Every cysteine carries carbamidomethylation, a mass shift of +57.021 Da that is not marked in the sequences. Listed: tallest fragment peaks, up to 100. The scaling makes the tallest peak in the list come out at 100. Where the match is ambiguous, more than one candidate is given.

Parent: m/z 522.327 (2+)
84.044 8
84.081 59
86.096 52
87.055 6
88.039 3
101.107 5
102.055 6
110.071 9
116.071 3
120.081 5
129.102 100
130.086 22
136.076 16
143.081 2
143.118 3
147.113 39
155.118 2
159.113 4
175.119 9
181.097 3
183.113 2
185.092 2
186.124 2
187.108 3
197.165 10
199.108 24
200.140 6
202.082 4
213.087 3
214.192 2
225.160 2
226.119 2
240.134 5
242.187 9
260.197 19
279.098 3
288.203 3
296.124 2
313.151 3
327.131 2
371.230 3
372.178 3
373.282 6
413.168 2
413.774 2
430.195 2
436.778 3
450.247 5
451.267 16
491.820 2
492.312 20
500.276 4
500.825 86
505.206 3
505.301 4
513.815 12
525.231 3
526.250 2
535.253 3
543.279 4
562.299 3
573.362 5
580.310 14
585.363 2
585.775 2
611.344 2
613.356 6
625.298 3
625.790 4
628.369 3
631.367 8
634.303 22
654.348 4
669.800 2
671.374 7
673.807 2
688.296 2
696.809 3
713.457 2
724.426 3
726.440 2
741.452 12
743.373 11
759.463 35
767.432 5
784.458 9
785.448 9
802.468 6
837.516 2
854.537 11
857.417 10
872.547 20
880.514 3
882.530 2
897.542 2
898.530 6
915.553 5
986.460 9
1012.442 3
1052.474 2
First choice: KINISN(deam)LIK - moderate, 75% / KIN(deam)ISNLIK - very low, 20%
Localization is not certain.
Precursor neutral mass: 1042.639 Da
Peak annotations (best match):
imm(K-NH3) 84.08
imm(L/I) 86.10
imm(N) 87.06
a1 101.11
y1-H2O 129.10
y1-NH3 130.09
y1 147.11
a2 214.19
b2-NH3 225.16
b2 242.19
y2 260.20
y3 373.28
int NISN(deam) 430.20
parent-NH3 2+ 513.82
b6-NH3 654.35
b6 671.37
b7-NH3 767.43
b7 784.46
y7-NH3 785.45
y7 802.47
b8-NH3 880.51
b8 897.54
y8-NH3 898.53
y8 915.55

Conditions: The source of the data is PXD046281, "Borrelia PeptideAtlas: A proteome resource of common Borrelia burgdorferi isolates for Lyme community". The sample under study is from Borreliella burgdorferi.